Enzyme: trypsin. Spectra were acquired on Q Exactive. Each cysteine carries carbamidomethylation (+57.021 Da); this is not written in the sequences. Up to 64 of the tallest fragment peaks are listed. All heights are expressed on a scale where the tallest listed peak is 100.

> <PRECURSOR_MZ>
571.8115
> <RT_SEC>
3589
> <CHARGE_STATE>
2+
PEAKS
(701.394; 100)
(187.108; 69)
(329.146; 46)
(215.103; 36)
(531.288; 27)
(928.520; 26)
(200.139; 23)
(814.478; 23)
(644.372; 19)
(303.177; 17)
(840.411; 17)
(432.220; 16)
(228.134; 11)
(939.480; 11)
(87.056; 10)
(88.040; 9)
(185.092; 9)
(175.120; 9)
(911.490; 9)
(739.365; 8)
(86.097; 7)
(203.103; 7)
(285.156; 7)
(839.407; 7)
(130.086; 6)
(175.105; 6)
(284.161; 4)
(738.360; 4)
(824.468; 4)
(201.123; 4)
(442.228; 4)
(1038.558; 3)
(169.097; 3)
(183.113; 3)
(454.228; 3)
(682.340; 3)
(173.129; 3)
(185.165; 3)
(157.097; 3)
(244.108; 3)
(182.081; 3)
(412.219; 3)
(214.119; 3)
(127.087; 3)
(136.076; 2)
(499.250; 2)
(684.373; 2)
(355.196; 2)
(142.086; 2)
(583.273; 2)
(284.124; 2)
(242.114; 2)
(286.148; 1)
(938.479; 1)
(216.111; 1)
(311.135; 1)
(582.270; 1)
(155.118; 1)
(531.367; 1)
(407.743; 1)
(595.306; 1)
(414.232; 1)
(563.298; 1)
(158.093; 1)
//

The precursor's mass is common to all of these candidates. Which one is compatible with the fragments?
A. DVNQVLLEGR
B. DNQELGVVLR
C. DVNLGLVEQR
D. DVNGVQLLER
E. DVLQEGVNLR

DVNLGLVEQR (C). Count of matched b and y ions: 7 for A, 1 for B, 13 for C, 6 for D and 3 for E.

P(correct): 99%
Assignments:
imm L/I: 86.097
imm N: 87.056
a1: 88.040
y1-NH3: 158.093
y1: 175.120
a2: 187.108
internal NL-CO: 200.139
internal VN: 214.119
b2: 215.103
internal NL: 228.134
internal NLG: 285.156
y2-NH3: 286.148
y2: 303.177
b3-H2O: 311.135
b3: 329.146
y7++: 407.743
a4: 414.232
y3: 432.220
b4: 442.228
b5: 499.250
y4: 531.288
parent-NH3++: 563.298
b6-NH3: 595.306
y5: 644.372
y6-NH3: 684.373
y6: 701.394
y7: 814.478
y8-NH3: 911.490
y8: 928.520